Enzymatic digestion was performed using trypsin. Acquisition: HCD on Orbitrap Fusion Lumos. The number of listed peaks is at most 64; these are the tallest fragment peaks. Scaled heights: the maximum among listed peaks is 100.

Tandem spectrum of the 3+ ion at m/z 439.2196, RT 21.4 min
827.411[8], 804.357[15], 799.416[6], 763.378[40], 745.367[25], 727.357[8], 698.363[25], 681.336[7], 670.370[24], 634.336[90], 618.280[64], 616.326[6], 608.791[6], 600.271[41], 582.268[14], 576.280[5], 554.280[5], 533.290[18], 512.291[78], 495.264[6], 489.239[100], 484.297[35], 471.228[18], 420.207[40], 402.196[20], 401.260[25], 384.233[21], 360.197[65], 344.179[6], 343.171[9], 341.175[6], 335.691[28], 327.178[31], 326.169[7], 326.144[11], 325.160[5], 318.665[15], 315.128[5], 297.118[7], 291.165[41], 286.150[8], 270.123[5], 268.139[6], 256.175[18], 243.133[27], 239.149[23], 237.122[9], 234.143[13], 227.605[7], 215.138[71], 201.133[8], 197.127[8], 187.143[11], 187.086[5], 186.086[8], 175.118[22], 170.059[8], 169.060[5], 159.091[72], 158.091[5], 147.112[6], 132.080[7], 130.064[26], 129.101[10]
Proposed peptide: VRQQWEEGQR, probability 99%
Modified residues: none
Elemental formula: C55H86N20O18
Cleavages seen: 8 of 9
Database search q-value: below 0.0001
Measured neutral mass: 1314.637 Da
Order not shown by the fragments: G8-Q9
Assignments:
158.091 → y1-NH3+
159.091 → Imm-W
175.118 → y1+
186.086 → internal-GQ
239.149 → b2-NH3+
256.175 → b2+
286.150 → y2-NH3+
297.118 → internal-EGQ-H2O
315.128 → internal-EGQ
341.175 → b5-NH3++
343.171 → y3-NH3+
360.197 → y3+
384.233 → b3+
471.228 → y4-H2O+
484.297 → a4+
489.239 → y4+
495.264 → b4-NH3+
512.291 → b4+
600.271 → y5-H2O+
608.791 → y9++
618.280 → y5+
670.370 → a5+
681.336 → b5-NH3+
698.363 → b5+
799.416 → a6+
804.357 → y6+
827.411 → b6+